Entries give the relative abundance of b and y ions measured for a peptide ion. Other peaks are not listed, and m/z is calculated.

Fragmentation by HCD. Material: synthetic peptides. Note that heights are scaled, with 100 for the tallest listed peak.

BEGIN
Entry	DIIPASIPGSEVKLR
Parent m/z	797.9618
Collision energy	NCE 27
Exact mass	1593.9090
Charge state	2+
       No.        m/z         RA assignment
         1   175.1190          1         y1
         2   229.1183         21         b2
         3   288.2030          1         y2
         4   342.2024          9         b3
         5   416.2980          1         y3
         6   439.2551          2         b4
         7   443.2613          2       y8++
         8   499.8033          1       y9++
         9   510.2922          1         b5
        10   515.3664          1         y4
        11   543.3193          2      y10++
        12   578.8379          1      y11++
        13   597.3243          3         b6
        14   627.3643        100      y12++
        15   644.4090          1         y5
        16   683.9062         11      y13++
        17   710.4083          2         b7
        18   731.4410          1         y6
        19   740.4483          1      y14++
        20   788.4625          2         y7
        21   864.4825          1         b9
        22   885.5153         47         y8
        23   998.5993          3         y9
        24  1085.6313          4        y10
        25  1156.6685          2        y11
        26  1253.7212         26        y12
        27  1366.8053          1        y13
END

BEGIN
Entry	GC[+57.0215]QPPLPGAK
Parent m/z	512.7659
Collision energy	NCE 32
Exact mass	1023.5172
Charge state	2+
       No.        m/z         RA assignment
         1   147.1128          2         y1
         2   218.0594         24         b2
         3   218.1499          1         y2
         4   275.1714          2         y3
         5   291.6841          3       y6++
         6   340.2105          6       y7++
         7   346.1180          5         b3
         8   372.2242         42         y4
         9   443.1707          1         b4
        10   484.2551          1       y9++
        11   485.3082          3         y5
        12   582.3610         18         y6
        13   653.3076          1         b6
        14   679.4138        100         y7
        15   750.3604          1         b7
        16   807.4723          3         y8
        17   878.4189          1         b9
END

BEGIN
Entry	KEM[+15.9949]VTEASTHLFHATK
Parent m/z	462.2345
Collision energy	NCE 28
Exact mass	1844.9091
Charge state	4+
       No.        m/z         RA assignment
         1   147.1128         23         y1
         2   248.1605         11         y2
         3   258.1448          5         b2
         4   303.1518         33       b5++
         5   319.1976          8         y3
         6   347.8541          7      y9+++
         7   371.5331         15     y10+++
         8   405.1802         24         b3
         9   427.2376         16       y7++
        10   448.2299          5     y12+++
        11   456.2565         11         y4
        12   477.7614         18       y8++
        13   504.2487         43         b4
        14   521.2775         49       y9++
        15   556.7960        100      y10++
        16   603.3250         21         y5
        17   605.2963         14         b5
        18   621.3173         67      y11++
        19   671.8411         22      y12++
        20   716.4090         11         y6
        21   734.3389         16         b6
        22   805.3760          4         b7
        23   853.4679          5         y7
END

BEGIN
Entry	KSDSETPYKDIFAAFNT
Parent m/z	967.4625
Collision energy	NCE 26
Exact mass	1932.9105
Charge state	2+
       No.        m/z         RA assignment
         1   120.0655          2         y1
         2   216.1343          5         b2
         3   234.1084         33         y2
         4   331.1612         19         b3
         5   381.1768         26         y3
         6   418.1932          3         b4
         7   452.2140         12         y4
         8   523.2511         12         y5
         9   547.2358         23         b5
        10   576.2644          5      b10++
        11   632.8064          4      b11++
        12   648.2835         81         b6
        13   670.3195         11         y6
        14   706.3406          9      b12++
        15   741.8592         29      b13++
        16   745.3363          3         b7
        17   777.3777         83      b14++
        18   783.4036          3         y7
        19   850.9119        100      b15++
        20   907.9334         95      b16++
        21  1026.5255          6         y9
        22  1036.4945         15         b9
        23  1151.5215         11        b10
        24  1189.5887          2        y10
        25  1264.6056         15        b11
        26  1286.6416         16        y11
        27  1387.6892          6        y12
        28  1411.6740         12        b12
        29  1482.7111          7        b13
        30  1553.7482          3        b14
END

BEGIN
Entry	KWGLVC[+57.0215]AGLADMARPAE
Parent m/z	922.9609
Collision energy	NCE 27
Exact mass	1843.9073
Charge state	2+
       No.        m/z         RA assignment
         1   148.0604         29         y1
         2   315.1815         48         b2
         3   316.1503         59         y3
         4   472.2514         28         y4
         5   485.2871         42         b4
         6   543.2885         22         y5
         7   584.3555         67         b5
         8   674.3290        100         y6
         9   744.3862         24         b6
        10   765.3894         17      b14++
        11   789.3560         36         y7
        12   815.4233         34         b7
        13   860.3931         73         y8
        14  1030.4987         77        y10
        15  1056.5659         16        b10
        16  1101.5358         51        y11
        17  1171.5929         33        b11
        18  1261.5664         62        y12
END

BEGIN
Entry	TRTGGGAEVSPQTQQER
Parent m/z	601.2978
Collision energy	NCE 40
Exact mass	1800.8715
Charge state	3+
       No.        m/z         RA assignment
         1   175.1190         15         y1
         2   237.1270          3       b5++
         3   304.1616          4         y2
         4   432.2201          9         y3
         5   443.7225         25       y7++
         6   458.7278          4      b10++
         7   530.2681          8         b6
         8   560.2787         16         y4
         9   601.2940         31      y10++
        10   601.3052         31         b7
        11   661.3264         41         y5
        12   730.3478        100         b8
        13   789.3849         21         y6
        14   829.4163         16         b9
        15   886.4377         65         y7
        16   916.4483         17        b10
        17   973.4697         22         y8
        18  1072.5382          4         y9
END